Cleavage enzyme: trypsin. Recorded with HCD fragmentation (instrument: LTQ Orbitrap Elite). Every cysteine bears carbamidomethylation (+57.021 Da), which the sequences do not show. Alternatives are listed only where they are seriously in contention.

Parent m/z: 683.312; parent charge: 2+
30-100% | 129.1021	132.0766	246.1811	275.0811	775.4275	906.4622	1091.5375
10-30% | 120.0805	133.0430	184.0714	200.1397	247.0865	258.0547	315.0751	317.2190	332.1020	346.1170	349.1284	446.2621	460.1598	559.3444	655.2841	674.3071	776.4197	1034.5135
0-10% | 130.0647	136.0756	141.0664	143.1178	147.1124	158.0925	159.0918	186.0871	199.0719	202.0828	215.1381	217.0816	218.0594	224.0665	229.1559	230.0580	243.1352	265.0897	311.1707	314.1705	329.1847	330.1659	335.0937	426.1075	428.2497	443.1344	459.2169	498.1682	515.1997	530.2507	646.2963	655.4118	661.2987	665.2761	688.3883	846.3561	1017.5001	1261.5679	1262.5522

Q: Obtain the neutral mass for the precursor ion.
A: The neutral mass is 1364.609 Da, from (m/z − 1.00728) × 2.

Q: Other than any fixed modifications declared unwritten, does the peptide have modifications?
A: None to report.

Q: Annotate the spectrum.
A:
246.1811: y2 +KV
317.2190: y3 +A
446.2621: y4 +E
559.3444: y5 +I
688.3883: y6 +E
775.4275: y7 +S
906.4622: y8 +M
1034.5135: y9 +Q
1091.5375: y10 +G
275.0811: b2 +NC
332.1020: b3 +G
460.1598: b4 +Q
229.1559: y2-NH3
428.2497: y4-H2O
1017.5001: y9-NH3
258.0547: b2-NH3
315.0751: b3-NH3
443.1344: b4-NH3
247.0865: a2
674.3071: p-H2O 2+
158.0925: int(GQ-CO)
186.0871: int(GQ)
199.0719: int(SE-H2O)
200.1397: int(AK)
215.1381: int(EI-CO)
217.0816: int(SE)
218.0594: int(CG)
243.1352: int(EI)
311.1707: int(EAK-H2O)
314.1705: int(IEA)
329.1847: int(EAK)
330.1659: int(SEI)
346.1170: int(CGQ)
133.0430: C(cam) immonium

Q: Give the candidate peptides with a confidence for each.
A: NCGQMSEIEAKV
How sure: 0.99
Other candidates: none found

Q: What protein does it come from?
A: Talin-1 (TLN1, Q9Y490), residues 285 to 296.

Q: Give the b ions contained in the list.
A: b2, b3 and b4.

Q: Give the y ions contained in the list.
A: y2, y3, y4, y5, y6, y7, y8, y9 and y10.